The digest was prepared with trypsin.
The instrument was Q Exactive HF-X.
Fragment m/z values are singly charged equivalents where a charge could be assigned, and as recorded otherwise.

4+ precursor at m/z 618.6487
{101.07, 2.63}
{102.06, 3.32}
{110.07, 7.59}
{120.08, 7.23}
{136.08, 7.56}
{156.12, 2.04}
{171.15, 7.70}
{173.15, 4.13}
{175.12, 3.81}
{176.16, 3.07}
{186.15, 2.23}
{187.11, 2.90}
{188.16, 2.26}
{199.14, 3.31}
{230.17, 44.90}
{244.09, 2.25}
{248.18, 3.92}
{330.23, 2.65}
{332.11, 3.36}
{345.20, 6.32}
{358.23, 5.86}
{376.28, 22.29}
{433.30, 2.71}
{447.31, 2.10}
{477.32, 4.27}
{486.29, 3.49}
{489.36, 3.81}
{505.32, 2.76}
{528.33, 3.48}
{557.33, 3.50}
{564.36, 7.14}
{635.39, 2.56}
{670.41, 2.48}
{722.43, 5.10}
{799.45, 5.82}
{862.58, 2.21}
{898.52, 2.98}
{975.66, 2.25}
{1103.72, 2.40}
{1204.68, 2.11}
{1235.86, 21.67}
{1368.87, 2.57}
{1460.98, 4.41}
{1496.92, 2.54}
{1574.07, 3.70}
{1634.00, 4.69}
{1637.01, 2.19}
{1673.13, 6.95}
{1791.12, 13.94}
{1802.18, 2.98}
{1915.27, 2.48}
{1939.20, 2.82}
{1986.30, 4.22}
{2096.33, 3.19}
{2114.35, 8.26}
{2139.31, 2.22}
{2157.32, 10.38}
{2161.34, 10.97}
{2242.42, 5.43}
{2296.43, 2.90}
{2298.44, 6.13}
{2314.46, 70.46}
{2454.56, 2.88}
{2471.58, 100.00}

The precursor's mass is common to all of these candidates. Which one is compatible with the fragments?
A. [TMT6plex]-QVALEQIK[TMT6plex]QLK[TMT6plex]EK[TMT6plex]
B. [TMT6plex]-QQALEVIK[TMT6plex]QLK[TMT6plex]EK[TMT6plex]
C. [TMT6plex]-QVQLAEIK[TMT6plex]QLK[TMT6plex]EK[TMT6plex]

Option B: [TMT6plex]-QQALEVIK[TMT6plex]QLK[TMT6plex]EK[TMT6plex]. Matches (b and y ions) = 14 for A, 21 for B and 13 for C.

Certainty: 99%
Fragment assignments: 101.07 immonium Q, 102.06 immonium E, 230.17 whole tag, 330.23 a1, 358.23 b1, 376.28 y1, 486.29 b2, 505.32 y2, 557.33 b3, 670.41 b4, 799.45 b5, 862.58 y3, 898.52 b6, 975.66 y4, 1103.72 y5, 1368.87 b8, 1460.98 y6, 1496.92 b9, 1574.07 y7, 1673.13 y8, 1802.18 y9, 1915.27 y10, 1986.30 y11, 2096.33 b12, 2114.35 y12, 2471.58 prec